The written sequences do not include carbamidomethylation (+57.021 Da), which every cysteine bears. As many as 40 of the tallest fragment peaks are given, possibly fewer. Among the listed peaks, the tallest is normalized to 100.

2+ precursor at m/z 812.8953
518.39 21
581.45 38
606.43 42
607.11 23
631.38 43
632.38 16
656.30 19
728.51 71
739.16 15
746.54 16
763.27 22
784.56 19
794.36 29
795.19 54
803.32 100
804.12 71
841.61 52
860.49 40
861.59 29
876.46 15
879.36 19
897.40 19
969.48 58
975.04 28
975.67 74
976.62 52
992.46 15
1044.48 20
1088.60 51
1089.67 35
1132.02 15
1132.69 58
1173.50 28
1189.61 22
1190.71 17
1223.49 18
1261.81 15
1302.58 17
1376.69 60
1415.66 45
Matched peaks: y5 581.45 | y6 728.51 | y7 841.61 | y8 969.48 | y9 1132.69 | y10 1261.81 | y10++ 631.38 | y11 1376.69 | b5 656.30 | b6 784.56 | b7 897.40 | b8 1044.48 | b9 1173.50 | b10 1302.58 | b11 1415.66 | b7-H2O 879.36
Top candidate: FTDEYQLFEELGK(+6)
Estimated confidence: 99%
Share of listed intensity explained: 41% | Bonds covered: 10 of 12 | Protein: Calcium/calmodulin-dependent protein kinase type II subunit delta (Camk2d, Q6PHZ2) | Protein positions: 10-22 | Taxon: Mus musculus | Order taken from the database: F1-T2, G12-K13

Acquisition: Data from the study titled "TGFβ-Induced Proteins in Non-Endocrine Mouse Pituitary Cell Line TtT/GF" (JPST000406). Organism(s): Mus musculus. Sample conditions: strain: TtT/GF; material: cultured cells; silac mix: vehicle (light) and SB431542 TGFβ receptor I inhibitor (heavy); fraction: fraction 2. The proteins were cleaved with trypsin. Recorded on LTQ Orbitrap. MS2 resolution: low (0.5 m/z tolerance).